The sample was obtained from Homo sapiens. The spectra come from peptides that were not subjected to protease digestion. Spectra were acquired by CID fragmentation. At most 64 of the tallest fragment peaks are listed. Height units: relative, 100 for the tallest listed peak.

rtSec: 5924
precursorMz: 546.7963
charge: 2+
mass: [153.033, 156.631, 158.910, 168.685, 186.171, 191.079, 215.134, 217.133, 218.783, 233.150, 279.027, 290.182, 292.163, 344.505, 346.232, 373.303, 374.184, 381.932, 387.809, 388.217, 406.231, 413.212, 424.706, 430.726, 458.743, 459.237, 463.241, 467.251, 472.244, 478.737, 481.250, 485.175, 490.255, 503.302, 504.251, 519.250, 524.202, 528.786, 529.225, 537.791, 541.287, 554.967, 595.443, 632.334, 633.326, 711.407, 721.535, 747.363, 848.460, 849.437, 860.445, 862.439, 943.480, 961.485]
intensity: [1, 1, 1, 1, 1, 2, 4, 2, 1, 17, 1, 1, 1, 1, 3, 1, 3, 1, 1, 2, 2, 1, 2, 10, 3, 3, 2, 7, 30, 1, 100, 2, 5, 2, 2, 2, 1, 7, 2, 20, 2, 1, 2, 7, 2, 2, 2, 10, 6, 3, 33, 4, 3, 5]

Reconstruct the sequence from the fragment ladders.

The precursor has m/z 546.7963 and charge 2+, which gives a neutral mass of 1091.578 Da.

For the y series, read from the C-terminus and start from water plus a proton (19.018):
y2 233.150: +214.132 = maybe L/I + T; order not shown
y3 346.232: +113.082 = L/I
y ion 711.407: +365.175 = unidentified residues
y ion 848.460: +137.053 = H
What is left from the last y ion to MH+: 244.13 = maybe F + P, or L/I + M; order not shown

The b ions, taken from the N-terminus, build up from a proton (1.007):
b ion 519.250: +518.243 = unidentified residues
b ion 632.334: +113.084 = L/I
b ion 747.363: +115.029 = D
b ion 860.445: +113.082 = L/I
b ion 961.485: +101.040 = T
Delta (MH+ - H2O - last b): 113.09 = L/I

Between the cleavages of b 519.250 and y 711.407, by the precursor mass: 137.06 = H

Together the steps give <244.13>HHLDLTL, with each open stretch written as its mass. L stands for leucine or isoleucine, which have the same mass.

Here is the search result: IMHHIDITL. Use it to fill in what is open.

244.13 = IM (calculated 244.125)
Total: 1091.580 Da calculated, 1091.578 Da from the precursor.

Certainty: 99%
Ion assignments: 481.250 is b8^2+, 860.445 is b7, 472.244 is b8-H2O^2+, 537.791 is parent-H2O^2+, 233.150 is y2, 430.726 is b7^2+, 747.363 is b6, 632.334 is b5, 848.460 is y7, 961.485 is b8, 490.255 is y8^2+, 943.480 is b8-H2O, 374.184 is b6^2+, 346.232 is y3, 711.407 is y6, 519.250 is b4